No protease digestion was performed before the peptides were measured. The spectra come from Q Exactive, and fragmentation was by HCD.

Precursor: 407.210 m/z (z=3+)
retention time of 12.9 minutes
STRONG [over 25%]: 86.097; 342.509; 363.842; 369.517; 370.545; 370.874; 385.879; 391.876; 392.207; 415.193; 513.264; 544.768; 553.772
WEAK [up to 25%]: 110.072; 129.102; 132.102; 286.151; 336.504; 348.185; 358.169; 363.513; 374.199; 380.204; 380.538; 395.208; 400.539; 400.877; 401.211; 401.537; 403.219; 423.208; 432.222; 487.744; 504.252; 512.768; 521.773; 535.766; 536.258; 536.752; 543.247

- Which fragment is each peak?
  y1 +L at 132.102; y6^2+ at 403.219; b2 +RE at 286.151; b3 +E at 415.193; b4 +Q at 543.247; b7^2+ +KRM(ox) at 487.744; b8^2+ +N at 544.768; b8-H2O^2+ at 535.766; b8-NH3^2+ at 536.258; parent-CH4SO^3+ at 385.879; parent-H2O^3+ at 401.211; parent-NH3^3+ at 401.537; imm. L/I at 86.097

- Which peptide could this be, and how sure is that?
  REEQKRM(ox)NL [almost certain, 99%]

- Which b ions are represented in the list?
  b2, b3, b4, b7 and b8.

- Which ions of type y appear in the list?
  y1 and y6.

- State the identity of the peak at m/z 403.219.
  m/z 403.219 is y6^2+: the last 6 residues (QKRMNL), charge 2+.

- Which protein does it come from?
  Serine protease FAM111B (FAM111B, Q6SJ93), residues 417 to 425.